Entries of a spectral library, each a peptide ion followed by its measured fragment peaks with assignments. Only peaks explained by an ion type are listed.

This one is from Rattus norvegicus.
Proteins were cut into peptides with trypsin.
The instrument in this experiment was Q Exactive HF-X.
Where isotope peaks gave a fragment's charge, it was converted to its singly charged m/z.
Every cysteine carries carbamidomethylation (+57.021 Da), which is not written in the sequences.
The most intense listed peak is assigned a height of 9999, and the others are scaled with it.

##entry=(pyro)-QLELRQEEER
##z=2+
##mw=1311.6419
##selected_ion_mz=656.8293
	pico 101.07 intens. 103 imm(Q)
	pico 102.06 intens. 576 imm(E)
	pico 112.09 intens. 271 imm(R-17)
	pico 158.09 intens. 293 y1-17
	pico 175.12 intens. 1510 y1
	pico 197.13 intens. 372 a2
	pico 225.12 intens. 268 b2
	pico 304.16 intens. 1406 y2
	pico 354.17 intens. 257 b3
	pico 433.20 intens. 356 y3
	pico 562.24 intens. 239 y4
	pico 647.83 intens. 174 prec-18(2+)
	pico 648.32 intens. 174 prec-17(2+)
	pico 673.29 intens. 141 y5-17
	pico 690.30 intens. 383 y5
	pico 829.38 intens. 267 y6-17
	pico 852.46 intens. 127 a7
	pico 880.46 intens. 386 b7
	pico 942.45 intens. 145 y7-17
	pico 959.49 intens. 902 y7
	pico 981.50 intens. 260 a8
	pico 1009.50 intens. 1111 b8
	pico 1110.55 intens. 218 a9
	pico 1138.54 intens. 361 b9
	pico 1312.65 intens. 9999 prec
END
Conf.: 0.99